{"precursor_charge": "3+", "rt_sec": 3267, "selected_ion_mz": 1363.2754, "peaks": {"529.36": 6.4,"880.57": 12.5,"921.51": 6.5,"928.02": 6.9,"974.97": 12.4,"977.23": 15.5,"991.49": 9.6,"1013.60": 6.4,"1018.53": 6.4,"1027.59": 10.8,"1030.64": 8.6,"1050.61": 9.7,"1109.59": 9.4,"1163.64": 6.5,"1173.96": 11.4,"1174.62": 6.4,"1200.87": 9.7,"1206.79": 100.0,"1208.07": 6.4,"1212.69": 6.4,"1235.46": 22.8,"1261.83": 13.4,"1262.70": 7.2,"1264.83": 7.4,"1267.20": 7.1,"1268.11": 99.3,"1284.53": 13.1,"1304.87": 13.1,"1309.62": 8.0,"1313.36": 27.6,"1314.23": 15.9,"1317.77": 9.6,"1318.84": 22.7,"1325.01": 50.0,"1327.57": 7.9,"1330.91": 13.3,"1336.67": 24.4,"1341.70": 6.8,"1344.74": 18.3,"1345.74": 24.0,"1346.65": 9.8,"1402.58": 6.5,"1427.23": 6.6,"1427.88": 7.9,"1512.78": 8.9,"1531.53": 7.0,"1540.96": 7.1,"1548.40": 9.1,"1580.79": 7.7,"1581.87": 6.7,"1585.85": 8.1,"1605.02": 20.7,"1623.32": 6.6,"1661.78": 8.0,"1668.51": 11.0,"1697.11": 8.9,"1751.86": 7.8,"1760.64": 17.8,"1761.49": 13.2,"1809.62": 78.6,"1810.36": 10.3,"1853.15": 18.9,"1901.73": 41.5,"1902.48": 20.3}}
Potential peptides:
1. ASQPSPPAQEAGYSTLAQSYTPDHPSELPEEPSSPQER and a sodium ion in place of a proton (+21.982 Da), position not fixed by the fragments (0.40)
Identified fragments:
529.36  y4
977.23  y17++
1027.59  y18++
1402.58  y25++
1512.78  y27++
1548.40  y28++
1760.64  y32++
1809.62  y33++
1206.79  y33+++
1853.15  y34++
1901.73  y35++
1268.11  y35+++
1284.53  b13
1585.85  b16
1751.86  y32-H2O++

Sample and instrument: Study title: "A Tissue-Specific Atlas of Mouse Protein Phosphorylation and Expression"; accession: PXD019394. Sample origin: Mus musculus. The sample: run type: fraction series; material: brain; extract: whole proteome, in-gel tryptic digest; fraction: 4. Protease: trypsin. Instrument: LTQ Orbitrap; fragmentation: CID. Low-resolution MS/MS; allow 0.5 m/z on fragment masses.